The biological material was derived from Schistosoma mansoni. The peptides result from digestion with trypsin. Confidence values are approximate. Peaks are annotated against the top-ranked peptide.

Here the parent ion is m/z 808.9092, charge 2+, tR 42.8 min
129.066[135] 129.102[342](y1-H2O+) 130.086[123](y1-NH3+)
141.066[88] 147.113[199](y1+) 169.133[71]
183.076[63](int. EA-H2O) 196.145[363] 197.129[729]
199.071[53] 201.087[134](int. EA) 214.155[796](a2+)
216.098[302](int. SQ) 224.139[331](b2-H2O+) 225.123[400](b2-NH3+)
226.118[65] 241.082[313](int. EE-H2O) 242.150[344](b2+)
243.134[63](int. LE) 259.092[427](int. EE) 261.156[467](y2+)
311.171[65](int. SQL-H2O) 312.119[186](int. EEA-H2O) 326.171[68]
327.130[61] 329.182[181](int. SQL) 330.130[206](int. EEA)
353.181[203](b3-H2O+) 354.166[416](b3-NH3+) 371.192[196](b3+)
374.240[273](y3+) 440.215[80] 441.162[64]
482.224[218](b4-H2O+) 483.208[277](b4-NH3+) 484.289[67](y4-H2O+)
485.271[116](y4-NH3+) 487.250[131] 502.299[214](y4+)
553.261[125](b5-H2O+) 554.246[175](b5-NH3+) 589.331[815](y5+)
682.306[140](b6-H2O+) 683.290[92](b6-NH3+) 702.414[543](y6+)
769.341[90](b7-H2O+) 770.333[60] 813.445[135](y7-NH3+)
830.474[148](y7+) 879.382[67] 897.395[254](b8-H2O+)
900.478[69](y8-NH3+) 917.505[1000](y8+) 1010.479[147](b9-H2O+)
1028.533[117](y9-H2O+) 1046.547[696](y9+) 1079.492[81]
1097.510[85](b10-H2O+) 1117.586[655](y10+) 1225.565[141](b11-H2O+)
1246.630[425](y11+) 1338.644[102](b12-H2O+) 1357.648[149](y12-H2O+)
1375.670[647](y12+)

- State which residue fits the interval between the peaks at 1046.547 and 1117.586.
  Between the peaks lies a gap of 71.039, matching alanine (A), for which the residue mass is 71.037.

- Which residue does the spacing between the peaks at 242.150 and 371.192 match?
  The difference is 129.042, which corresponds to glutamate (E), residue mass 129.043.

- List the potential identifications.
  QLEEAESQLSQLNK (confidence 99%)

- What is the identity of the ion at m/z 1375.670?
  Peak m/z 1375.670 -> y12+: the last 12 residues (EEAESQLSQLNK), charge 1+.

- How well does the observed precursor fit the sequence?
  We calculate m/z 808.9099, so the error is -0.9 ppm.

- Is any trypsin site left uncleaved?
  No missed sites.